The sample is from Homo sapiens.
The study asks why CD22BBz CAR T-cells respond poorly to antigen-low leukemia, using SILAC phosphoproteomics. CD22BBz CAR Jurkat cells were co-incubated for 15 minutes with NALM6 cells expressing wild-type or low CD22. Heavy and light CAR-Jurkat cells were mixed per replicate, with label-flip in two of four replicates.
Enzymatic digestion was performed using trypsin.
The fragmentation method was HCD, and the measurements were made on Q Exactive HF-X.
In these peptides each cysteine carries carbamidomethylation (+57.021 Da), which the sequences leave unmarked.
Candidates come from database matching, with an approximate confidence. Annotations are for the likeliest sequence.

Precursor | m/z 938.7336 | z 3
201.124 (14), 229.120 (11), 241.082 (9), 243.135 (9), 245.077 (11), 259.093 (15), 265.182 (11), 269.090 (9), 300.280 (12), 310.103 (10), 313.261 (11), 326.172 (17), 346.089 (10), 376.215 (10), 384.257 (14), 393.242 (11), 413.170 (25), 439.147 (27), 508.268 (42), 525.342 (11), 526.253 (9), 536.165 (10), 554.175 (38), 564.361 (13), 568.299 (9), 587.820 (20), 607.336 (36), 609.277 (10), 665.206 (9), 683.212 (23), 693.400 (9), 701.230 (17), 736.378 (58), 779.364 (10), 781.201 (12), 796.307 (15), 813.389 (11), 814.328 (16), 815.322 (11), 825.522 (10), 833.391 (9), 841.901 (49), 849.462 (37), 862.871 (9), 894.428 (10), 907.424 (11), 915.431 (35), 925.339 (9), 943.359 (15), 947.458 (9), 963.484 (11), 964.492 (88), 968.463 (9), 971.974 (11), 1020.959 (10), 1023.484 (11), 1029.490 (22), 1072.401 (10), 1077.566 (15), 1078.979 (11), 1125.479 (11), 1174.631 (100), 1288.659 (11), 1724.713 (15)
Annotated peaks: 265.182 -> y2, 393.242 -> y3, 508.268 -> y4, 607.336 -> y5, 736.378 -> y6, 849.462 -> y7, 964.492 -> y8, 1077.566 -> y9, 1174.631 -> y10, 587.820 -> y10^2, 259.093 -> b2, 376.215 -> y3-17, 947.458 -> y8-17, 241.082 -> b2-18, 701.230 -> b6-98, 781.201 -> b6-18, 943.359 -> b8-98, 1072.401 -> b9-98, 201.124 -> internal ID-28, 229.120 -> internal ID, 243.135 -> internal EL, 245.077 -> internal ED, 326.172 -> internal PID, 568.299 -> internal PIDIE
Putative IDs:
1. EES[+79.9663]EDELEEANGNNPIDIEVDQNK[+4.0251] - 0.99
PTMs: phosphorylation on S3 and a SILAC label on K24
Molecular formula: C110H169[2H]4N30O54P
Calculated mass: 2813.1702 Da
Mass error: +3.1 ppm
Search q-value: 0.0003
Organism: Homo sapiens
Observed mass: 2813.179 Da
Order not fixed by the main ion series: S3-N14, N23-K24